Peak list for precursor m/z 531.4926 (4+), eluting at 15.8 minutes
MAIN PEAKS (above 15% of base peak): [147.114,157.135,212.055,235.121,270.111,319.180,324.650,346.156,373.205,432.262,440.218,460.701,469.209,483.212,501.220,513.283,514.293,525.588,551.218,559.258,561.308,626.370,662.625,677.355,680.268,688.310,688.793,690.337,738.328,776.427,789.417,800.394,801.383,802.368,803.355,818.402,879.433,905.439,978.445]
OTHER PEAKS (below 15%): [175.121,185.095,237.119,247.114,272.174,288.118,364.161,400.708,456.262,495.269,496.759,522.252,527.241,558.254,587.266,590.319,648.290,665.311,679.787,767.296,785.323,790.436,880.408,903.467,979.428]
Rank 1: HPEHFVC(cam)THC(cam)QEEIGSR (confidence 99%)
Mods: carbamidomethylation on C7 and carbamidomethylation on C10; Elemental formula: C88H131N29O29S2; Precursor error: +14.3 ppm; Backbone bonds with an ion: 14 of 16; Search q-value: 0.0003; Organism: Homo sapiens
Annotation: {"y(1)": 175.121, "b(2)": 235.121, "y(3)": 319.180, "b(5)^2": 324.650, "b(3)-18": 346.156, "b(3)": 364.161, "y(7)-18^2": 400.708, "y(4)": 432.262, "b(4)-18": 483.212, "b(4)": 501.220, "precursor-17^4": 527.241, "y(9)^2": 558.254, "y(5)": 561.308, "y(14)^3": 587.266, "b(5)": 648.290, "y(16)^3": 662.625, "y(11)-18^2": 679.787, "y(11)-17^2": 680.268, "y(11)^2": 688.793, "y(6)": 690.337, "y(12)^2": 738.328, "y(7)-18": 800.394, "y(7)-17": 801.383, "y(13)-17^2": 803.355, "y(7)": 818.402, "y(14)^2": 880.408, "y(8)": 978.445}

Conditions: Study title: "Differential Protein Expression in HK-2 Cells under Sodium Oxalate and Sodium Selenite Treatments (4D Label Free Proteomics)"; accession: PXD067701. Biological source: Homo sapiens. Experimental condition: strain: HK-2; material: cells; treatment: sodium oxalate. Digestion was done with trypsin. Setup: Q Exactive, HCD.